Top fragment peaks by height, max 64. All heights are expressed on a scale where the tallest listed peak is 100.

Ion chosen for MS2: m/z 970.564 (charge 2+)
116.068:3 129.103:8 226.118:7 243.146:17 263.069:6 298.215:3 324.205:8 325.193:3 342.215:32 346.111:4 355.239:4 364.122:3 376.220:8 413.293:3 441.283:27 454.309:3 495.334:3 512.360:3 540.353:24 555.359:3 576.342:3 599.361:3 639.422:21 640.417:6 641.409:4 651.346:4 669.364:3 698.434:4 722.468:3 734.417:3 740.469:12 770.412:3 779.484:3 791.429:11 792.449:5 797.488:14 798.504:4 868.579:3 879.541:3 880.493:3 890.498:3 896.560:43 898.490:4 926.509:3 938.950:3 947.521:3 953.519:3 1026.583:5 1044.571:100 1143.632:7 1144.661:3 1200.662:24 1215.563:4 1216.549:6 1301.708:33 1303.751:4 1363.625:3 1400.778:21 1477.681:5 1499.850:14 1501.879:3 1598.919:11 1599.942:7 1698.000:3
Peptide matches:
1) NKVVVVTGVPGVGGTTVTQK (prob. 99%)
Mods: none
Monoisotopic mass: 1939.1102 Da
Matched intensity: 77%
Backbone bonds with an ion: 13 of 19
Source protein: Adenylate kinase (adkA, Q6LYG0)
Location: 3-22
Residues the ladder does not order: N1-K2, G13-T15, T16-V17, T18-K20
Fragment assignments: 129.103 [y1-H2O] | 226.118 [b2-NH3] | 243.146 [b2] | 298.215 [internal VVV] | 324.205 [b3-H2O] | 342.215 [b3] | 376.220 [y3] | 441.283 [b4] | 512.360 [a5] | 540.353 [b5] | 576.342 [y5] | 639.422 [b6] | 740.469 [b7] | 779.484 [b8-H2O] | 791.429 [y8] | 797.488 [b8] | 879.541 [b9-NH3] | 890.498 [y9] | 896.560 [b9] | 947.521 [y10] | 1044.571 [y11] | 1143.632 [y12] | 1200.662 [y13] | 1301.708 [y14] | 1400.778 [y15] | 1499.850 [y16] | 1598.919 [y17] | 1698.000 [y18]

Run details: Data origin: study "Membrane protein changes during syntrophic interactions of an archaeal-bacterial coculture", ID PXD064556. The study covers Nitratidesulfovibrio vulgaris str. Hildenborough and Methanococcus maripaludis S2. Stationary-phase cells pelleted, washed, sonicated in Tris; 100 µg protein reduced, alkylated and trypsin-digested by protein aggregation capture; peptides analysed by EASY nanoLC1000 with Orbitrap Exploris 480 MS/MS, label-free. Sample conditions: treatment: monoculture; material: whole cells; medium: CCMA medium, anaerobic, 37 °C; time: stationary phase. The proteins underwent trypsin digestion. Instrument used: Orbitrap Exploris 480. Fragmentation used: HCD.